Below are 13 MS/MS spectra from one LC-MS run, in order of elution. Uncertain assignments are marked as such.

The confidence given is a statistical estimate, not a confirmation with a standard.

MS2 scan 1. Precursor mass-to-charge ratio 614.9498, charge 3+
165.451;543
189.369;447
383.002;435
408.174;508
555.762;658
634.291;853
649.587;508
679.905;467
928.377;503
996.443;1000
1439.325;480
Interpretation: LNDHISSDNVNPDQM[Oxidation]K
Match confidence: 0.60
Peak assignments:
m/z 996.443: b9
m/z 634.291: y5

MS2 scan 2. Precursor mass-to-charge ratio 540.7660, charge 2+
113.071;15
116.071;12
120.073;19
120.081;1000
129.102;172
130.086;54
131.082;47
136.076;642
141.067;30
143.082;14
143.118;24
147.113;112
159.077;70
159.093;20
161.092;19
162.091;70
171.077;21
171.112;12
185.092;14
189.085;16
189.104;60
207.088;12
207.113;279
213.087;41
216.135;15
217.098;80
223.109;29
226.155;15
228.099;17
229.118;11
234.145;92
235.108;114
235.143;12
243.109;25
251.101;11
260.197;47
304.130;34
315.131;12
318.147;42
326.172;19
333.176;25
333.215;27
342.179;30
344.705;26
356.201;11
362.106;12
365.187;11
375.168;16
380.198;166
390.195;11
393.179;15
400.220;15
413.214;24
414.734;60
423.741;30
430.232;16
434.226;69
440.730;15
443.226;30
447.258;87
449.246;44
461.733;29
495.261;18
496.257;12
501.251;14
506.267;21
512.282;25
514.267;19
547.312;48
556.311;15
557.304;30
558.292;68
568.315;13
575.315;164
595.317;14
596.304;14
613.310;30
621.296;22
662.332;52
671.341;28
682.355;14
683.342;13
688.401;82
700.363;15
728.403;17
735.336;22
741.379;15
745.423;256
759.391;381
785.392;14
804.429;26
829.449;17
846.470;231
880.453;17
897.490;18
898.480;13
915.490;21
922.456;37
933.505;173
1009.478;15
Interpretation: ASYPDITGEK
Match confidence: 0.99
Modifications: none | Formula: C47H73N11O18 | Calculated mass: 1079.5135 Da
Peak assignments:
m/z 136.076: Y immonium
m/z 759.391: y7
m/z 129.102: y1-H2O
m/z 380.198: y7 2+
m/z 147.113: y1
m/z 159.077: b2
m/z 434.226: y4
m/z 130.086: y1-NH3
m/z 662.332: y6
m/z 547.312: y5
m/z 131.082: a2
m/z 922.456: y8
m/z 304.130: b3-H2O
m/z 141.067: b2-H2O
m/z 461.733: y8 2+
m/z 333.176: y3
m/z 326.172: PDI internal
m/z 1009.478: y9
m/z 741.379: y7-H2O
Apparently also in the isolation window: FSTGIQNVSK/2 at m/z 540.79, with y2 234.145, b2 235.108, y3 333.215, b4 393.179, y4 447.258, y5 575.315, y6 688.401, y7 745.423, y8 846.470, y9 933.505

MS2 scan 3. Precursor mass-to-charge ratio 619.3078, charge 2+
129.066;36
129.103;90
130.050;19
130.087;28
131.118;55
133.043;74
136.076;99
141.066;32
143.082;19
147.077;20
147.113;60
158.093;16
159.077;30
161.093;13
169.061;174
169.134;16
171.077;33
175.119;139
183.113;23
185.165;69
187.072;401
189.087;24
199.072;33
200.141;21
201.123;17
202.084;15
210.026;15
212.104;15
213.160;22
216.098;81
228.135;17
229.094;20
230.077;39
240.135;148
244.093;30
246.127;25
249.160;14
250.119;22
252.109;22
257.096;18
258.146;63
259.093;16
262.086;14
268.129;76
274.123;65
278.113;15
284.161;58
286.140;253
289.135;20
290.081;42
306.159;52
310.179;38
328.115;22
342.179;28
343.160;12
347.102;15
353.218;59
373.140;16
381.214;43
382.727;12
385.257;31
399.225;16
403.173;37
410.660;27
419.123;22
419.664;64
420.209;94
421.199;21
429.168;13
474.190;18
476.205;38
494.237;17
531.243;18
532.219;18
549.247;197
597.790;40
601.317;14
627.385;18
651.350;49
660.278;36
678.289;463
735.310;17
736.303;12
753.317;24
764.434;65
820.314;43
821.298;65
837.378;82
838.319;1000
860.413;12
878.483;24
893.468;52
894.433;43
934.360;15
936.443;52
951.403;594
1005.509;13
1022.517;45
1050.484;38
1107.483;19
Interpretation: TNEEINNIYK
Match confidence: 0.90
Modifications: none | Formula: C53H84N14O20 | Calculated mass: 1236.5986 Da
Peak assignments:
m/z 136.076: Y immonium
m/z 129.103: y1-H2O
m/z 216.098: b2
m/z 764.434: y6
m/z 147.113: y1
m/z 893.468: y7
m/z 651.350: y5
m/z 1022.517: y8
m/z 310.179: y2
m/z 199.072: b2-NH3
m/z 130.087: y1-NH3
m/z 328.115: b3-NH3
m/z 474.190: b4
m/z 1005.509: y8-NH3
Apparently also in the isolation window: EGVLC[Carbamidomethyl]EENMR/2 at m/z 618.77, with y1 175.119, b2 187.072, b3 286.140, y2 306.159, b4 399.225, y4 549.247, y5 678.289, y6 838.319, y7 951.403

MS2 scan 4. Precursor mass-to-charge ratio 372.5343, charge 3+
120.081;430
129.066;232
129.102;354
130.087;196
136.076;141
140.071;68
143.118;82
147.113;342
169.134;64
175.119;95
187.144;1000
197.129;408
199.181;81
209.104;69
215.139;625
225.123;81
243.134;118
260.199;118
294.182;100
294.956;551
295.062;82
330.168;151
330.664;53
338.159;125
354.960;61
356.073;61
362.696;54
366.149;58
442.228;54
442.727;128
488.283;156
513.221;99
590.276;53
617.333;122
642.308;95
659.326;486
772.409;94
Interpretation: TLEIGGNHFK
Match confidence: 0.98
Modifications: none | Formula: C50H78N14O15 | Calculated mass: 1114.5771 Da
Peak assignments:
m/z 187.144: a2
m/z 215.139: b2
m/z 659.326: y6
m/z 120.081: F immonium
m/z 197.129: b2-H2O
m/z 129.102: y1-H2O
m/z 147.113: y1
m/z 130.087: y1-NH3
m/z 330.168: y6 2+
m/z 243.134: LE internal
m/z 294.182: y2
m/z 772.409: y7
m/z 225.123: LE-H2O internal
m/z 442.228: y8-H2O 2+

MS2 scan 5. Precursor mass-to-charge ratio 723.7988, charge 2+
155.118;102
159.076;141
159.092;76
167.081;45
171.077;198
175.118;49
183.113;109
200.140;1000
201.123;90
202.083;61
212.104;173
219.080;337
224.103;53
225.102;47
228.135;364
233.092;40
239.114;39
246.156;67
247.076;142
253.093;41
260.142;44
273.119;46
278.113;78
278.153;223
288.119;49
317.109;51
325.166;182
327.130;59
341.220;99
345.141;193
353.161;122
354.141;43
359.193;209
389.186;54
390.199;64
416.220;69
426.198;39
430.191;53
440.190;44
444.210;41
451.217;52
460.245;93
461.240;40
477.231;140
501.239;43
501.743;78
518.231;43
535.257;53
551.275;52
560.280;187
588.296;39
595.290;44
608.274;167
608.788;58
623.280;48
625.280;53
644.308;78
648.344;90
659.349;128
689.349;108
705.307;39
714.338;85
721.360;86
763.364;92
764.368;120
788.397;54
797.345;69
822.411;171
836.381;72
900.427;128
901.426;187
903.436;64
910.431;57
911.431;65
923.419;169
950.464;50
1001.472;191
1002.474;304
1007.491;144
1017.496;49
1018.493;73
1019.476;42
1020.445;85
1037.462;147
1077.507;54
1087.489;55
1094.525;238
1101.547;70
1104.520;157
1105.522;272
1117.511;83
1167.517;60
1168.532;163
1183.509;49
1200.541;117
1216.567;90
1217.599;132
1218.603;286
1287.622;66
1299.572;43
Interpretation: DMYNSDIMSNEK
Match confidence: 0.90
Modifications: none | Formula: C58H91N15O24S2 | Calculated mass: 1445.5803 Da
Peak assignments:
m/z 219.080: a2
m/z 923.419: y8
m/z 608.274: y5
m/z 1037.462: y9
m/z 247.076: b2
m/z 477.231: y4
m/z 1200.541: y10
m/z 721.360: y6
m/z 1020.445: y9-NH3
m/z 836.381: y7
m/z 390.199: y3
m/z 1183.509: y10-NH3
Apparently also in the isolation window: NILSNDVTQTPDK/2 at m/z 722.87, with b2 228.135, b3 341.220, y3 359.193, y4 460.245, y6 689.349, y9 1017.496, y10 1104.520

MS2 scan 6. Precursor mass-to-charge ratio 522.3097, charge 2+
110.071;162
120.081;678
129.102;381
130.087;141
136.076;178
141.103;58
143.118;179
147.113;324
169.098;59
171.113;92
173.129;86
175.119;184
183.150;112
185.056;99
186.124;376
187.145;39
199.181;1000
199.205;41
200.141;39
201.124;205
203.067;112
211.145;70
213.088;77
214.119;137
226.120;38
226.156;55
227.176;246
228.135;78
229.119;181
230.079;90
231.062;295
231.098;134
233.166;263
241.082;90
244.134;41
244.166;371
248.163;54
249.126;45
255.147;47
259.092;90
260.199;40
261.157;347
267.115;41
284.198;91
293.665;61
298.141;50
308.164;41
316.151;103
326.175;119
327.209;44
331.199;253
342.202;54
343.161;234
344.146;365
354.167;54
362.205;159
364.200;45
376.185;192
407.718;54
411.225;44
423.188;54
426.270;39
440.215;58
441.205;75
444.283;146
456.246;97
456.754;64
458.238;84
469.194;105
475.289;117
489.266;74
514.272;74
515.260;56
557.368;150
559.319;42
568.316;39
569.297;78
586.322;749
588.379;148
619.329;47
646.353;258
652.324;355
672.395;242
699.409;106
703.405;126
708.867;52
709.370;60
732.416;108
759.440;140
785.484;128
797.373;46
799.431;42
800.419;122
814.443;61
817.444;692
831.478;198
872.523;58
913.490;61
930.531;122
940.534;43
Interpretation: LINDLLNTK
Match confidence: 0.99
Modifications: none | Formula: C46H82N12O15 | Calculated mass: 1042.6023 Da
Peak assignments:
m/z 199.181: a2
m/z 817.444: y7
m/z 129.102: y1-H2O
m/z 147.113: y1
m/z 227.176: b2
m/z 343.161: IND internal
m/z 362.205: y3
m/z 588.379: y5
m/z 130.087: y1-NH3
m/z 703.405: y6
m/z 800.419: y7-NH3
m/z 930.531: y8
m/z 475.289: y4
m/z 456.246: b4
m/z 342.202: DLL internal
m/z 248.163: y2
m/z 799.431: y7-H2O
Apparently also in the isolation window: EELDILSPK/2 at m/z 522.29, with y2 244.166, b2 259.092, y3 331.199, y4 444.283, y5 557.368, y6 672.395, y7 785.484

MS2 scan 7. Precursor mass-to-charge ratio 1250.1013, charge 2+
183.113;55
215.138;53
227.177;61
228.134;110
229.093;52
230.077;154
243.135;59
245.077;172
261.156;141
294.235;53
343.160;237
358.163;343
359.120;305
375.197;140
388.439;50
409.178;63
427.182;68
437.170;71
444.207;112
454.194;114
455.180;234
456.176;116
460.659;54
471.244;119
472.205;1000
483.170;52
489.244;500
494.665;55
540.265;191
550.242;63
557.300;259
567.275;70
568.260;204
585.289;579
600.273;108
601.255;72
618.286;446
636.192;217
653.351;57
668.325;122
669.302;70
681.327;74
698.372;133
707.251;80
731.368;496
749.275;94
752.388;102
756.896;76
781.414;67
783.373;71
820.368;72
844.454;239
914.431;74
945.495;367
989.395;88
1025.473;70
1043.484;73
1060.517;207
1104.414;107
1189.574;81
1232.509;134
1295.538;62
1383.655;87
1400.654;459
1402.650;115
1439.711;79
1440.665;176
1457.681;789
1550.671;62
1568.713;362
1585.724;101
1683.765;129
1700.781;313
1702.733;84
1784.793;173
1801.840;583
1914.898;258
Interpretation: INDELLTDQGPNEDTLLENNNK
Match confidence: 0.99
Modifications: none | Formula: C103H167N29O43 | Calculated mass: 2498.1773 Da
Peak assignments:
m/z 472.205: b4
m/z 1457.681: y13
m/z 1801.840: y16
m/z 585.289: b5
m/z 489.244: y4
m/z 731.368: y6
m/z 1400.654: y12
m/z 618.286: y5
m/z 945.495: y8
m/z 1568.713: y14-NH3
m/z 358.163: DEL internal
m/z 1700.781: y15
m/z 359.120: NDE internal
m/z 1914.898: y17
m/z 844.454: y7
m/z 343.160: b3
m/z 455.180: b4-NH3
m/z 1060.517: y9
m/z 568.260: b5-NH3
m/z 1440.665: y13-NH3
m/z 1784.793: y16-NH3
m/z 245.077: DE internal
m/z 230.077: ND internal
m/z 261.156: y2
m/z 375.197: y3
m/z 698.372: b6
m/z 1683.765: y15-NH3
m/z 471.244: DELL internal
m/z 456.176: PNED internal
m/z 454.194: b4-H2O
m/z 444.207: a4
m/z 228.134: b2
m/z 600.273: y5-H2O
m/z 1585.724: y14
m/z 1383.655: y12-NH3
m/z 1189.574: y10
m/z 914.431: b8
m/z 1043.484: y9-NH3
m/z 601.255: y5-NH3
m/z 567.275: b5-H2O
m/z 1025.473: b9-NH3
m/z 781.414: b7-H2O
m/z 227.177: LL internal
m/z 243.135: EL internal
m/z 215.138: LT internal
m/z 229.093: NN internal

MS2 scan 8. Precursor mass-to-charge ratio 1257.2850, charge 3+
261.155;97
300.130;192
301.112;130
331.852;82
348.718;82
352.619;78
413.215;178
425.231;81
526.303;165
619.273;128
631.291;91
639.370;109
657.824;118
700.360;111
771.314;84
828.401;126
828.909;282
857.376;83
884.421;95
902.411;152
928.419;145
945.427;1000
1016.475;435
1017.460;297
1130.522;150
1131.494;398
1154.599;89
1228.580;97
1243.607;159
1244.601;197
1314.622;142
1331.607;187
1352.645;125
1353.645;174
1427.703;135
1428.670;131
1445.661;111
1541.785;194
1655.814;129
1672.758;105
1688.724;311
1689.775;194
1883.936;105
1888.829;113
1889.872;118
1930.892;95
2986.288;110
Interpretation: GNQIIIDKDDDSIIDLLTVNENSIDAPTQDNENK
Match confidence: 0.90
Modifications: none | Formula: C157H257N43O64 | Calculated mass: 3768.8178 Da
Peak assignments:
m/z 945.427: y8
m/z 1016.475: y9
m/z 1131.494: y10
m/z 1688.724: y15
m/z 300.130: b3
m/z 1331.607: y12
m/z 413.215: b4
m/z 526.303: b5
m/z 928.419: y8-NH3
m/z 1314.622: b12
m/z 1427.703: b13
m/z 1655.814: b15
m/z 619.273: y5
m/z 828.401: b15 2+
m/z 657.824: b12 2+
m/z 1888.829: y17
m/z 1445.661: y13
m/z 639.370: b6
m/z 261.155: y2
m/z 1154.599: b21-NH3 2+

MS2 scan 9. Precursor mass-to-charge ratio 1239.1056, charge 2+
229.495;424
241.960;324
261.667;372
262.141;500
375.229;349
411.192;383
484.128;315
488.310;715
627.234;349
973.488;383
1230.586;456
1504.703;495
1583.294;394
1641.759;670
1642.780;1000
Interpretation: EALDFFIHTEEWDDQILLDK
Match confidence: 0.90
Modifications: none | Formula: C114H165N25O37 | Calculated mass: 2476.1798 Da
Peak assignments:
m/z 488.310: y4
m/z 1641.759: y13
m/z 262.141: y2
m/z 1504.703: y12
m/z 1230.586: precursor-NH3 2+
m/z 411.192: b4-H2O
m/z 973.488: b8
m/z 375.229: y3

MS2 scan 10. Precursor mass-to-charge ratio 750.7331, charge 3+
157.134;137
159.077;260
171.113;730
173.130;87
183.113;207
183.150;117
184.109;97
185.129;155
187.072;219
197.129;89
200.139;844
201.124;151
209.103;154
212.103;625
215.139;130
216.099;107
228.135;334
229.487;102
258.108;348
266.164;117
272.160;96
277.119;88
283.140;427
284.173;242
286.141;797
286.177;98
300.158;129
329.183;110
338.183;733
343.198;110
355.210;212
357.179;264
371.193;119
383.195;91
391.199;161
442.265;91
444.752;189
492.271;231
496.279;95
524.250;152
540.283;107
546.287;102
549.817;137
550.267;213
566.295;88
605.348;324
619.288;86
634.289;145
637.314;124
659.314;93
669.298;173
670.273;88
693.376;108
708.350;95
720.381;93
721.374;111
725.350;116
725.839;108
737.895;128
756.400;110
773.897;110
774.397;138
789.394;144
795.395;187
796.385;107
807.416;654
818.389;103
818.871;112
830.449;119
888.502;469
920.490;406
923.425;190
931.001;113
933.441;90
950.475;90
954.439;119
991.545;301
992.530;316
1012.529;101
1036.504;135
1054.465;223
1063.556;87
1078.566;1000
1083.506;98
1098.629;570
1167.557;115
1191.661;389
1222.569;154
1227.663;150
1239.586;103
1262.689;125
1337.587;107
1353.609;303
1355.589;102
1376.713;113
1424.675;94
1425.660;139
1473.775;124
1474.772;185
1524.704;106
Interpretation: NLYSLLDGFEPLPLKPDYR
Match confidence: 0.99
Modifications: none | Formula: C106H160N24O30 | Calculated mass: 2249.1732 Da
Peak assignments:
m/z 200.139: a2
m/z 338.183: y2
m/z 1098.629: y9
m/z 888.502: y7
m/z 228.135: b2
m/z 550.267: y4
m/z 444.752: y7 2+
m/z 391.199: b3
m/z 1227.663: y10
m/z 774.397: y13 2+ isotope
m/z 549.817: y9 2+
m/z 830.449: y14 2+
m/z 773.897: y13 2+
Apparently also in the isolation window: VADALTNAVAHVDDMPNALSALSDLHAHK/4 at m/z 749.88, with b2 171.113, y2 284.173, b3 286.141, y3 355.210, b4 357.179, y4 492.271, y6 720.381, y7 807.416, b11 1063.556, y10 1078.566, y12 1262.689

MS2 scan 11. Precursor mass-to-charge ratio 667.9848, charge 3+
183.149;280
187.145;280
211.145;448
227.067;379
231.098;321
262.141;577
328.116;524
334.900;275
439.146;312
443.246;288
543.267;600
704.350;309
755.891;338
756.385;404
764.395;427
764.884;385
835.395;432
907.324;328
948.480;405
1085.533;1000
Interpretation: EDTEETLVHLMEEALDK
Match confidence: 0.90
Modifications: none | Formula: C84H136N20O34S | Calculated mass: 2000.9249 Da
Peak assignments:
m/z 1085.533: y9
m/z 543.267: y9 2+
m/z 262.141: y2
m/z 328.116: b3-H2O
m/z 835.395: y7
m/z 764.395: y13 2+
m/z 948.480: y8
m/z 227.067: b2-H2O
m/z 755.891: y13-NH3 2+
m/z 231.098: TE internal
m/z 704.350: y6

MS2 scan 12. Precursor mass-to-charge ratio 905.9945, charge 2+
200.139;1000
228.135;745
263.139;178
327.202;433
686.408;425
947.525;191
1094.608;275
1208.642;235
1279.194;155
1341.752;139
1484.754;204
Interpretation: NIVYLNFFNPLLSEK
Match confidence: 0.90
Modifications: none | Formula: C87H131N19O23 | Calculated mass: 1809.9665 Da
Peak assignments:
m/z 200.139: a2
m/z 228.135: b2
m/z 327.202: b3
m/z 686.408: y6
m/z 1094.608: y9
m/z 1208.642: y10
m/z 1484.754: y12
m/z 947.525: y8
m/z 263.139: VY internal

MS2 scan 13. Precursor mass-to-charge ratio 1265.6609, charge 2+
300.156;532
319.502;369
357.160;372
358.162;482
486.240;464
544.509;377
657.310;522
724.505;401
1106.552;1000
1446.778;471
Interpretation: IADIDELNSLNLININDFINEK
Match confidence: 0.60
Peak assignments:
m/z 1106.552: y9
m/z 300.156: b3
m/z 657.310: b6
m/z 358.162: IDE internal
m/z 1446.778: y12

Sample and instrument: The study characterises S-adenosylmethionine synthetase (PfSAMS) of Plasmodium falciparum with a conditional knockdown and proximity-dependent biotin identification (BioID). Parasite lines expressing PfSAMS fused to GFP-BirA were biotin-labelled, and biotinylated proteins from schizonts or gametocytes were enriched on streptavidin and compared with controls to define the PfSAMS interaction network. Sample conditions: organism: Plasmodium falciparum; strain: NF54; extract: streptavidin pull-down of biotinylated proteins; method: nanoLC-MS/MS Orbitrap Exploris 480 DDA positive mode. The digesting enzyme was trypsin. The fragments were produced by HCD.